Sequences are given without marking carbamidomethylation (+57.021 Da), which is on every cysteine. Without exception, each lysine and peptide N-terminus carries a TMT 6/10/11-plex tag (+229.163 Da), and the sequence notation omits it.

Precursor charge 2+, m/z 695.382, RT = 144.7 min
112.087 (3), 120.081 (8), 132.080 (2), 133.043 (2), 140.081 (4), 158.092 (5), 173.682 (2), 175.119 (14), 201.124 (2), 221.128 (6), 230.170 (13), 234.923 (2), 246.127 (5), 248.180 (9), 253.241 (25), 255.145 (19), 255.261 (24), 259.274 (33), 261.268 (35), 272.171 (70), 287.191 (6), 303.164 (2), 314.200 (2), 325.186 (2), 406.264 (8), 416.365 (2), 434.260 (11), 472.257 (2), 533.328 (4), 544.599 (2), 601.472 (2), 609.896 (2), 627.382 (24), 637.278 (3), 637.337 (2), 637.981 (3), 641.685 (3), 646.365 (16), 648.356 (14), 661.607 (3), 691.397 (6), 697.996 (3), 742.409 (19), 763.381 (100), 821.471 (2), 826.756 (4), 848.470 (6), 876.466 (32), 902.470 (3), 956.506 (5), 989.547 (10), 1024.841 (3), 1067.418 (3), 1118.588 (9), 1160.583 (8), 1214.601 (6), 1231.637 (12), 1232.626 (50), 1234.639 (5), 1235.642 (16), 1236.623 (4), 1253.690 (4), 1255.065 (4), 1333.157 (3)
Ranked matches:
1) GFVDDIIEPR 99%
Elemental formula: C60[13C]4H101N14[15N]O19 | Calculated monoisotopic mass: 1388.7503 Da | Explained intensity: 53% | Bond coverage: 9 of 9 | Protein's organism: Mytilus galloprovincialis | Observed mass: 1388.749 Da | Stretches of unproven order: none
Labelled peaks:
| m/z | ion |
|---|---|
| 175.119 | y1 |
| 272.171 | y2 |
| 627.382 | y5 |
| 742.409 | y6 |
| 956.506 | y8 |
| 287.191 | b1 |
| 434.260 | b2 |
| 533.328 | b3 |
| 648.356 | b4 |
| 763.381 | b5 |
| 876.466 | b6 |
| 989.547 | b7 |
| 1118.588 | b8 |
| 158.092 | y1-NH3 |
| 255.145 | y2-NH3 |
| 406.264 | a2 |
| 848.470 | a6 |
| 112.087 | imm(R-NH3) |
| 120.081 | imm(F) |
| 230.170 | intact tag |

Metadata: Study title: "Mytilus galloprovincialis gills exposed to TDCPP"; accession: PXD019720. This sample is of Mytilus galloprovincialis origin. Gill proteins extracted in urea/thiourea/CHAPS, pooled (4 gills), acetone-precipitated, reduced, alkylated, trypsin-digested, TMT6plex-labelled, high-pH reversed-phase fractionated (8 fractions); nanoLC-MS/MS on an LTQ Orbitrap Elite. Conditions of this sample: run type: fraction series; material: gills; mixed conditions: control, solvent control (acetone) and TDCPP 10 µg/L at 7 and 28 days; extract: high pH reversed-phase peptide fraction; fraction: fraction 3. The digesting enzyme was trypsin. Mass spectrometer used: LTQ Orbitrap Elite.